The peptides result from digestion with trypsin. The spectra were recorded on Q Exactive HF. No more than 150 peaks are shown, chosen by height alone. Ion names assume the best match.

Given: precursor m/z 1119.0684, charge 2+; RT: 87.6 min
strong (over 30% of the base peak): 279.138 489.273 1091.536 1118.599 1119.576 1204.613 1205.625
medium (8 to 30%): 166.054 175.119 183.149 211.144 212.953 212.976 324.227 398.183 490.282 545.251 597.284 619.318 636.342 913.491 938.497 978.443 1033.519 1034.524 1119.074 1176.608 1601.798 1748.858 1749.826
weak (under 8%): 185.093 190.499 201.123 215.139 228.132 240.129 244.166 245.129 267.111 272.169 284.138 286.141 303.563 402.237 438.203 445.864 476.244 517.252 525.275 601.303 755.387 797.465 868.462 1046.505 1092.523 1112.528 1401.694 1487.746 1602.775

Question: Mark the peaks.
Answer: 166.05 -> y1+, 279.14 -> y2+, 489.27 -> y4+, 636.34 -> y5+, 1033.52 -> y8+, 267.11 -> b2+, 619.32 -> b6+, 978.44 -> b9+, 1091.54 -> b10+, 1204.61 -> b11+, 1487.75 -> b13+, 1601.80 -> b14+, 1748.86 -> b15+, 215.14 -> y2-CH4SO+, 601.30 -> b6-H2O+, 183.15 -> int. IP-CO, 211.14 -> int. IP, 245.13 -> int. FP, 284.14 -> int. PW, 324.23 -> int. IIP, 398.18 -> int. PWN, 545.25 -> int. PWNF, 755.39 -> int. PWNFPL, 1034.52 -> y8+ M+1, 1205.63 -> b11+ M+1

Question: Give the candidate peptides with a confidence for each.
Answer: {"HEPVGVC[Propionamide]GQIIPWNFPLLM[Oxidation]": "99%"}